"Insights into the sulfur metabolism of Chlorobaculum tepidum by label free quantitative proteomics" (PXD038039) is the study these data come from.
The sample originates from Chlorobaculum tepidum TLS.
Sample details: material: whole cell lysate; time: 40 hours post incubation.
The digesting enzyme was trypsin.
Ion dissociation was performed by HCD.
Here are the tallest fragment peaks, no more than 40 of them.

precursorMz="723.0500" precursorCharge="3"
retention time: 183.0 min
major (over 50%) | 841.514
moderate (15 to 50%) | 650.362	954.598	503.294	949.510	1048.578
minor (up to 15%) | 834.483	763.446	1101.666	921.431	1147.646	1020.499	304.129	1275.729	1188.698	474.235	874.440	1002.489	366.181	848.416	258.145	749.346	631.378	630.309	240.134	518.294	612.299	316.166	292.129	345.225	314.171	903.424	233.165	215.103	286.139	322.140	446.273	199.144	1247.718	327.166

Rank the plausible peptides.
  TAVGATEYQVVVDAIFGTGIR, 0.99

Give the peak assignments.
199.144 int(VV), 215.103 int(VD), 286.139 int(VDA), 292.129 int(YQ), 314.171 int(VVD), 345.225 y3, 446.273 y4, 503.294 y5, 612.299 b7-H2O, 630.309 b7, 650.362 y6, 763.446 y7, 834.483 y8, 903.424 b9-H2O, 921.431 b9, 949.510 y9, 1002.489 b10-H2O, 1020.499 b10, 1048.578 y10, 1147.646 y11

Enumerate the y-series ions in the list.
y3, y4, y5, y6, y7, y8, y9, y10 and y11.

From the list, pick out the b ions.
b7, b9 and b10.

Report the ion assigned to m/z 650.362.
mz=650.362; ion=y6; description=the last 6 residues (FGTGIR), charge 1+

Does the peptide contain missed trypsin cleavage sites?
None were missed.